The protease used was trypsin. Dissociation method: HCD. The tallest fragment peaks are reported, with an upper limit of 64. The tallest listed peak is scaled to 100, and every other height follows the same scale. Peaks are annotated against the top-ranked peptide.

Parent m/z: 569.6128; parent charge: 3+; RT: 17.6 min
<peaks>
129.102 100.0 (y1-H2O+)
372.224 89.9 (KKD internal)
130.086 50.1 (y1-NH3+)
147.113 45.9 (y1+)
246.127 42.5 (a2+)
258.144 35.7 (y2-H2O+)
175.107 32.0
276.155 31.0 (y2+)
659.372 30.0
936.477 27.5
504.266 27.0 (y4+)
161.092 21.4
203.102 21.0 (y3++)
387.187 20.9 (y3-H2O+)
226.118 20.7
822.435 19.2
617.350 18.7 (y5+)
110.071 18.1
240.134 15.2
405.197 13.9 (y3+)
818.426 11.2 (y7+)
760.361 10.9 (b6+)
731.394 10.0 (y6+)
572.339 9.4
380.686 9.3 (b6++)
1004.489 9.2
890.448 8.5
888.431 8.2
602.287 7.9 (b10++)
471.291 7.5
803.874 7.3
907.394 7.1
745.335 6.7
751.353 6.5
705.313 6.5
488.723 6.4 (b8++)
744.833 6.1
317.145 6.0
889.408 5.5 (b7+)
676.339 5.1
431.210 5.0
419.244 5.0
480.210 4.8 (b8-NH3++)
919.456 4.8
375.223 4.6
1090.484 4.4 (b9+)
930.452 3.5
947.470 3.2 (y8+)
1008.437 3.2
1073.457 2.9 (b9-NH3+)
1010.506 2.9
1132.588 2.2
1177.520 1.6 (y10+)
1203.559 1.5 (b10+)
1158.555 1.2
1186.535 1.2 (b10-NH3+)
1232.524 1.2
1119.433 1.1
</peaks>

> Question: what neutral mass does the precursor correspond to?
Subtract 1.00728 from the m/z and multiply the result by 3: 1705.817 Da.

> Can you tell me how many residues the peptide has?
14 residues long.

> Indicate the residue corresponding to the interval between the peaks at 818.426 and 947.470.
Taking the difference yields 129.044, in agreement with glutamate (E), residue mass 129.043.

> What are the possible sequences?
C[Carbamidomethyl]LKKDDESNLVEEK - almost certain

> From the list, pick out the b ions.
b6, b7, b8, b9 and b10.